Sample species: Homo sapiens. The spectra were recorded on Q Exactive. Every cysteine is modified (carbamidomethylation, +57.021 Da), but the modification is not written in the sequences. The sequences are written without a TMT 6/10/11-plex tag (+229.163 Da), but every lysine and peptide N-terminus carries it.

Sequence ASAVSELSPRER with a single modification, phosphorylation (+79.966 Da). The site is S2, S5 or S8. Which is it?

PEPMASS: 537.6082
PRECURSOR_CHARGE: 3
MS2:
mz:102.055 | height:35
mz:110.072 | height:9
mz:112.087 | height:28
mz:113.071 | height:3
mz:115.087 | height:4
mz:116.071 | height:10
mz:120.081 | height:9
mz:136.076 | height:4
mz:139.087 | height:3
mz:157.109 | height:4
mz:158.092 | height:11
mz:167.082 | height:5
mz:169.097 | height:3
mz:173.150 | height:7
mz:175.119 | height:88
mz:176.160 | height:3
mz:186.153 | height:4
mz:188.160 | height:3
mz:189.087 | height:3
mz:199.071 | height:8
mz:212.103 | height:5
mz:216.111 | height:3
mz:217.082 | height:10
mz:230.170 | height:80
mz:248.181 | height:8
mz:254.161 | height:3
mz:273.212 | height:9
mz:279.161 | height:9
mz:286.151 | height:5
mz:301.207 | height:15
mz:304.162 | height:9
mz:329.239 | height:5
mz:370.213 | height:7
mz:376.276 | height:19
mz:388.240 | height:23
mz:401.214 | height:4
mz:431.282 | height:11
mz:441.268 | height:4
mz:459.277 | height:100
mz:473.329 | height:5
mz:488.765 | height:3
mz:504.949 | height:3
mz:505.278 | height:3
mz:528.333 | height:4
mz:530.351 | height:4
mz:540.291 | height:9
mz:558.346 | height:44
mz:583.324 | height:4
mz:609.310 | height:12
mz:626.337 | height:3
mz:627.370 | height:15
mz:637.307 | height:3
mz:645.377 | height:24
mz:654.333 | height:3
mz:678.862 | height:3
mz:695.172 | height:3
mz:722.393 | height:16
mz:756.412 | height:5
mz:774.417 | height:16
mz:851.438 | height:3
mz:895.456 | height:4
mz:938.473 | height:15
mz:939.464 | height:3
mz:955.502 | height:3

Position of the modification: S8. Written out: ASAVSELS(ph)PRER. A fit to b5 at 645.377 and b6 at 774.417 is obtained with S8 and not with S5. What is seen for b3 at 459.277, b4 at 558.346 and b5 at 645.377 fits S8 and does not fit S2.

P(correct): 99%
Peak identities:
* 102.055 = Imm-E
* 112.087 = Imm-R-NH3
* 157.109 = y1-H2O
* 158.092 = y1-NH3
* 175.119 = y1
* 189.087 = internal-SE-CO
* 199.071 = internal-SE-H2O
* 217.082 = internal-SE
* 230.170 = cleaved tag
* 254.161 = internal-PR
* 273.212 = a1
* 279.161 = y4²⁺
* 286.151 = y2-H2O
* 301.207 = b1
* 304.162 = y2
* 370.213 = y6-H3PO4²⁺
* 388.240 = b2
* 431.282 = a3
* 441.268 = b3-H2O
* 459.277 = b3
* 504.949 = p-H3PO4³⁺
* 505.278 = p-H3PO4³⁺ isotope
* 530.351 = a4
* 540.291 = y4-NH3
* 558.346 = b4
* 626.337 = y5-H3PO4
* 627.370 = b5-H2O
* 645.377 = b5
* 654.333 = b10²⁺
* 756.412 = b6-H2O
* 774.417 = b6
* 955.502 = y8-H3PO4